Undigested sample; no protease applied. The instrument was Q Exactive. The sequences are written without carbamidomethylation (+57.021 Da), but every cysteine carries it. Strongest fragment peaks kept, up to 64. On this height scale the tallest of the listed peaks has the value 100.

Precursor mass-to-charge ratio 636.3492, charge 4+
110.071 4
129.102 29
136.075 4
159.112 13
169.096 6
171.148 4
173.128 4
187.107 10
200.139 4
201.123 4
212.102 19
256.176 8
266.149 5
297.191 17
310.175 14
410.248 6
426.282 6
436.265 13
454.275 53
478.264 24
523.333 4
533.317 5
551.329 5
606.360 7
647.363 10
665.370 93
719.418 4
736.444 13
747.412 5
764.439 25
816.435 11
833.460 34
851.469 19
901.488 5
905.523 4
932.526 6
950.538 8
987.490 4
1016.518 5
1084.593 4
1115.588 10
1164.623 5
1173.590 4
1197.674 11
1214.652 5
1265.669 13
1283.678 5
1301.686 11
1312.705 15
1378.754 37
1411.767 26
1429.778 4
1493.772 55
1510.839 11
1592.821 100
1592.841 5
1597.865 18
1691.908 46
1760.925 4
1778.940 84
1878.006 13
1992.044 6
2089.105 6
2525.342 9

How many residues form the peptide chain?
It contains 22 residues.

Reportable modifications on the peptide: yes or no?
Negative.

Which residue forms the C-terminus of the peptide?
Tyrosine [Y].

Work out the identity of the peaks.
y2 +KY 310.18, y4 +PA 478.26, y5 +K 606.36, y10 1265.67, y12 +DL 1493.77, y13 +V 1592.84, y14 +V 1691.91, y15 +S 1778.94, y16 +V 1878.01, y17 +N 1992.04, y18 +P 2089.11, b2 +RV 256.18, b4 +PT 454.28, b5 +P 551.33, b6 +N 665.37, b7 +V 764.44, b8 +S 851.47, b9 +V 950.54, b11 +VD 1164.62, b13 +LT 1378.75, y15-H2O 1760.93, b4-H2O 436.27, b5-H2O 533.32, b6-H2O 647.36, b7-NH3 747.41, b8-H2O 833.46, b9-H2O 932.53, a4 426.28, a5 523.33, a7 736.44, internal-VS-CO 159.11, internal-PA 169.10, internal-VS 187.11, internal-AK 200.14, internal-PN 212.10, internal-KPA 297.19, immonium Y 136.08

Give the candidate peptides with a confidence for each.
{"RVPTPNVSVVDLTCRLEKPAKY": 0.99}

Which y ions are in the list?
y2, y4, y5, y10, y12, y13, y14, y15, y16, y17 and y18.

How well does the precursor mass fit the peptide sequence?
Taking 636.3507 as the calculated m/z, the error equals -2.4 ppm.